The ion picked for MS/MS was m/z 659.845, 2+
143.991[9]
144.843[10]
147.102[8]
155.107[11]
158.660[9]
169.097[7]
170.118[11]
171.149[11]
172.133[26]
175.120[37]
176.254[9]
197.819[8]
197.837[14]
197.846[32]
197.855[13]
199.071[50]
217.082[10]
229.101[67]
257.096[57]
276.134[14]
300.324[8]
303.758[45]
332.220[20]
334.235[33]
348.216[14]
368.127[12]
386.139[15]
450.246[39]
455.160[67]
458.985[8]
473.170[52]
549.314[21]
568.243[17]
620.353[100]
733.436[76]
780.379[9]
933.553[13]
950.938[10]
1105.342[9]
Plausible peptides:
1) C(pyrocam)IESLIAVFQR (prob. 75%)
2) other (prob. 25%)
Observed mass: 1317.675 Da
Ions assigned: 175.120 is y1, 450.246 is y3, 549.314 is y4, 620.353 is y5, 733.436 is y6, 933.553 is y8, 257.096 is b2, 386.139 is b3, 473.170 is b4, 368.127 is b3-H2O, 455.160 is b4-H2O, 568.243 is b5-H2O, 229.101 is a2, 199.071 is ES-H2O internal, 217.082 is ES internal, 276.134 is FQ internal

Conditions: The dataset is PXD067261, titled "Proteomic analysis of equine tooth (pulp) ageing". Organism(s): Equus caballus. Sample conditions: material: dental pulp of cheek tooth; extract: guanidine hydrochloride extract. For digestion, trypsin was used. For these measurements the instrument was Q Exactive HF.